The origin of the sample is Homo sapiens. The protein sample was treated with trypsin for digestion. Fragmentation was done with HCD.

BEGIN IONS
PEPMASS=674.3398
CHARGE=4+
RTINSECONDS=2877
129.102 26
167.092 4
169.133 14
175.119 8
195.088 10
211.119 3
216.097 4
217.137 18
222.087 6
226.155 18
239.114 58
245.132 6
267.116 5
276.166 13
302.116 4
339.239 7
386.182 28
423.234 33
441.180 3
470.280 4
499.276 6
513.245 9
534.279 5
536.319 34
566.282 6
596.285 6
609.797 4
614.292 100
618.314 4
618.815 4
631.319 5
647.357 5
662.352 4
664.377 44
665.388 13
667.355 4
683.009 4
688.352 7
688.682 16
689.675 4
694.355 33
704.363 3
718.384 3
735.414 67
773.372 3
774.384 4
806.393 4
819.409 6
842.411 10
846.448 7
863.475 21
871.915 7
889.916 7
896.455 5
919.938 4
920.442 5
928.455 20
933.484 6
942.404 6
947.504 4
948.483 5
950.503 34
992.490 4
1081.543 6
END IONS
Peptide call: THFLDPKLM(+15.99)KEEQMSQAQLFTR (moderate, 75%) or THFLDPKLMKEEQM(+15.99)SQAQLFTR (very low, 25%)
Too few site-determining ions to place the modification firmly.
Protein match: Acyl-coenzyme A thioesterase THEM4 (THEM4, Q5T1C6)
Location: 92-113
Matched peaks (best match):
b5	614.292
y6	735.414
b2	239.114
y5	664.377
y4	536.319
y8	950.503
y17+++	694.355
y3	423.234
b3	386.182
y7	863.475
y15++	928.455
PK internal	226.155
y2	276.166
HFLD internal	513.245
y1	175.119
y14++	871.915
y7-NH3	846.448
PKL internal	339.239
b5-H2O	596.285
y8-NH3	933.484
y20+++	819.409
y9	1081.543
y15-NH3++ M+1	920.442
y5-NH3	647.357
y15-CH4SO++	896.455
y15-NH3++	919.938
SQ internal	216.097
a2	211.119
y6-NH3	718.384